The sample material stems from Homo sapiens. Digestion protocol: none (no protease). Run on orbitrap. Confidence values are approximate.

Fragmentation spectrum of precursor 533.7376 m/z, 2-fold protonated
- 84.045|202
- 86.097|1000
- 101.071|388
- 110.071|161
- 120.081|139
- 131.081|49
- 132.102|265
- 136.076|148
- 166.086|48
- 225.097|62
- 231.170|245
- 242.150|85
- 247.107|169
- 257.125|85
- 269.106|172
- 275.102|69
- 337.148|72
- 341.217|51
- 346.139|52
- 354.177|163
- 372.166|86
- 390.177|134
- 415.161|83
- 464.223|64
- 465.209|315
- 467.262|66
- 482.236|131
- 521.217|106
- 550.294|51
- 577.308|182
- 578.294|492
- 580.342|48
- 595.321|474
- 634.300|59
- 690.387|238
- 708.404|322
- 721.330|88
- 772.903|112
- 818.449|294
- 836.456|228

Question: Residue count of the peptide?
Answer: Number of residues: 9.

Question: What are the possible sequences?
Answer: [Gln->pyro-Glu]-QYASLMHSF
Conf.: 0.99

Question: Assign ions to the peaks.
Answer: a1+ = 84.05 | immonium L/I = 86.10 | immonium Q = 101.07 | immonium H = 110.07 | immonium F = 120.08 | immonium Y = 136.08 | y1+ = 166.09 | a2+ = 247.11 | b2+ = 275.10 | b3+ = 346.14 | y3-H2O+ = 372.17 | y3+ = 390.18 | b4-H2O+ = 415.16 | y4+ = 521.22 | y5+ = 634.30 | y6+ = 721.33